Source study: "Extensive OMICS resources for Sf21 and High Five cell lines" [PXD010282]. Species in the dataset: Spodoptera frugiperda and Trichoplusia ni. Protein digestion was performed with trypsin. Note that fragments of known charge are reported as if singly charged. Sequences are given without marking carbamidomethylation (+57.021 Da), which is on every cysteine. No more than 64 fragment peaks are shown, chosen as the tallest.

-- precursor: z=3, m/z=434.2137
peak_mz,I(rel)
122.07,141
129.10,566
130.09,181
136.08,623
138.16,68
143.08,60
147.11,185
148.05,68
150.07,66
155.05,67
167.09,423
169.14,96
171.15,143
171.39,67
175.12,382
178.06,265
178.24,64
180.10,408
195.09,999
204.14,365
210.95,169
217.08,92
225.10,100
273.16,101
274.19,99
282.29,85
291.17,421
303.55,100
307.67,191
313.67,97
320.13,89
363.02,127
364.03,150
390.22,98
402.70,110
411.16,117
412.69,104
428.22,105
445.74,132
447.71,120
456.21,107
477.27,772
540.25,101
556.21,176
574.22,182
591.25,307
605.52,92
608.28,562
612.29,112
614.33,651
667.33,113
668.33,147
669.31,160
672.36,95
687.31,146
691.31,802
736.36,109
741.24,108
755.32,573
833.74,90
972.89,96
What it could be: {"GHTDYIHSVSGK": "99%"}
Modified residues: none; Elemental formula: C56H85N17O19; Precursor error: -1.1 ppm; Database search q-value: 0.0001; Protein match: THO complex subunit 6 (LOC113508764, A0A7E5X550); Protein positions: 154-165; Organism: Trichoplusia ni; Neutral mass: 1299.619 Da
Annotated peaks:
mz,ion
147.11,y1
204.14,y2
291.17,y3
477.27,y5
614.33,y6
307.67,y6^2+
445.74,y8^2+
195.09,b2
411.16,b4
574.22,b5
687.31,b6
412.69,b7^2+
456.21,b8^2+
129.10,y1-18
130.09,y1-17
273.16,y3-18
556.21,b5-18
540.25,b10-18^2+
167.09,a2
428.22,prec-18^3+
217.08,int(TD)
225.10,int(HS)
136.08,imm. Y